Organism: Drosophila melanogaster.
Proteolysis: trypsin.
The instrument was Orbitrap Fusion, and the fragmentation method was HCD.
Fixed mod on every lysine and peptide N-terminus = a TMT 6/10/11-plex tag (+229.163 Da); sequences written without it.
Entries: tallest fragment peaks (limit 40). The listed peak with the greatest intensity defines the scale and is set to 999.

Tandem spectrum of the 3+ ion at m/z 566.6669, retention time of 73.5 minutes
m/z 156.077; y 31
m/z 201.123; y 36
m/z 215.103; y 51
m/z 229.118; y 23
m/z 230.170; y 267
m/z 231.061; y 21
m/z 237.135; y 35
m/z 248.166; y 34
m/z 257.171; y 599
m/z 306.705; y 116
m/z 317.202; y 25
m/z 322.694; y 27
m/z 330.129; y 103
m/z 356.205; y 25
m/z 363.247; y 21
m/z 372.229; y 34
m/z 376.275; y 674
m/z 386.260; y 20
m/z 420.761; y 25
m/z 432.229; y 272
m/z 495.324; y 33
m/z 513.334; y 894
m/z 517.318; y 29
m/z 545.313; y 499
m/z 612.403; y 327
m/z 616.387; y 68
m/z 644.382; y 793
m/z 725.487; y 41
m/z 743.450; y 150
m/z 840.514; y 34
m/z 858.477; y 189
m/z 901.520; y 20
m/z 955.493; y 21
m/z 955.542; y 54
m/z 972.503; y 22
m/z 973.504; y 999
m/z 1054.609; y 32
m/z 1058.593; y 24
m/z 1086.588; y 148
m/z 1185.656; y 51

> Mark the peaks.
376.275	y(1)
513.334	y(2)
257.171	y(2)++
612.403	y(3)
306.705	y(3)++
725.487	y(4)
363.247	y(4)++
840.514	y(5)
420.761	y(5)++
955.542	y(6)
1054.609	y(7)
317.202	b(1)
432.229	b(2)
545.313	b(3)
644.382	b(4)
743.450	b(5)
858.477	b(6)
973.504	b(7)
1086.588	b(8)
1185.656	b(9)
495.324	y(2)-H2O
955.493	b(7)-H2O
517.318	a(3)
616.387	a(4)
1058.593	a(8)
201.123	internal-DL-CO
215.103	internal-VD
229.118	internal-DL
231.061	internal-DD
237.135	internal-VH
330.129	internal-VDD
230.170	intact tag

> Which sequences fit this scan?
SDLVVDDIVHK (prob. 99%)

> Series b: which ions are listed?
b1, b2, b3, b4, b5, b6, b7, b8 and b9.

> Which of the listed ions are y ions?
y1, y2, y3, y4, y5, y6 and y7.

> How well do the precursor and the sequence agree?
Calculated m/z 566.6661 implies an error of +1.4 ppm.